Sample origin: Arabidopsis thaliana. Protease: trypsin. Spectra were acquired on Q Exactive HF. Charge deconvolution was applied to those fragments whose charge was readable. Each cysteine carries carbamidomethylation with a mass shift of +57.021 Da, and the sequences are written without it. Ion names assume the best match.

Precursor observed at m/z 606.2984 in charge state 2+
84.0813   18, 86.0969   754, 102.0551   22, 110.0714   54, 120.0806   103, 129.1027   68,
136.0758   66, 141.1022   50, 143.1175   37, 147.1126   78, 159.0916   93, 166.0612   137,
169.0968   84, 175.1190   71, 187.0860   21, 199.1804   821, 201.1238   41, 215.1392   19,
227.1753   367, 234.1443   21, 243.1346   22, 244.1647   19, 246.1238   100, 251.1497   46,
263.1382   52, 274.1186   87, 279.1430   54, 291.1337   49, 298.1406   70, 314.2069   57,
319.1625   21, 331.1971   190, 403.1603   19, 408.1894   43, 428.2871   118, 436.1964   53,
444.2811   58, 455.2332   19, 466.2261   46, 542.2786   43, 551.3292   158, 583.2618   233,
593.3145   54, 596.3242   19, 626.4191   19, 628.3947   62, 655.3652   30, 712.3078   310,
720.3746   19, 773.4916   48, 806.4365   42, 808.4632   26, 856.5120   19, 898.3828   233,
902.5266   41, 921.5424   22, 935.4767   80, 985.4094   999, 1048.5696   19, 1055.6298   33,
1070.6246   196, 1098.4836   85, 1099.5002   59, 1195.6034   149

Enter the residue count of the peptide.
9 residues in total.

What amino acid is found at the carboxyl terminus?
Arginine (R)

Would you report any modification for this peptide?
No, none.

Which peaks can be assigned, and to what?
y1 +R (175.1190) | y3 +CT (436.1964) | y4 +F (583.2618) | y5 +E (712.3078) | y6 +W (898.3828) | y7 +S (985.4094) | b2 +IL (227.1753) | b3 +S (314.2069) | a2 (199.1804) | LS internal (201.1238) | SW-CO internal (246.1238) | SW internal (274.1186) | SWE internal (403.1603) | imm. L/I (86.0969) | imm. E (102.0551) | imm. F (120.0806) | imm. W (159.0916)

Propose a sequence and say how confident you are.
1. ILSWEFCTR - secure

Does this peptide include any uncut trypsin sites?
None present.